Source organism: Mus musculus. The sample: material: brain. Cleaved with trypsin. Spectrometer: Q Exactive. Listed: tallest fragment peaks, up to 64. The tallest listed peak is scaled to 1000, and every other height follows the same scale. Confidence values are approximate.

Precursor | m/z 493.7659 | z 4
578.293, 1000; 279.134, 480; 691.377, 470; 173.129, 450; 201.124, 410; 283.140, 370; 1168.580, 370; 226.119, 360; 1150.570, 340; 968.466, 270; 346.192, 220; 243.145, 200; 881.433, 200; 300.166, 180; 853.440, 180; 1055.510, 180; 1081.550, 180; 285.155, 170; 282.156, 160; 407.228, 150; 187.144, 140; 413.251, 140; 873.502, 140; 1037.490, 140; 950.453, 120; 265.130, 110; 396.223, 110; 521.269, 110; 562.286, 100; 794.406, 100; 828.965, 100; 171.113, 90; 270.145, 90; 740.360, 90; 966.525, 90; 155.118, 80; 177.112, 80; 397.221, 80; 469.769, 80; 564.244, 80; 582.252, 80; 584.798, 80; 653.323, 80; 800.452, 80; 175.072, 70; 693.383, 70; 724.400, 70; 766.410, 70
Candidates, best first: {"LSSSIVHEIDSILGNKPY": "99%"}
Chemical formula: C88H142N22O29
Calculated monoisotopic mass: 1971.0313 Da
Precursor mass error: +1.6 ppm
Backbone bonds with an ion: 11 of 17
Observed mass: 1971.034 Da
Cleavage: one end was not made by the enzyme
Order not shown by the fragments: L1-S2, S3-H7, P17-Y18
Peaks accounted for: 171.113 is int. LG, 173.129 is a2, 175.072 is int. SS, 201.124 is b2, 243.145 is int. NK, 270.145 is b3-H2O, 279.134 is y2, 285.155 is int. LGN, 300.166 is int. GNK, 346.192 is y6++, 397.221 is int. GNKP, 407.228 is y3, 413.251 is int. LGNK, 521.269 is y4, 578.293 is y5, 584.798 is b11++, 691.377 is y6, 724.400 is b7, 853.440 is b8, 966.525 is b9, 1081.550 is b10, 1150.570 is b11-H2O, 1168.580 is b11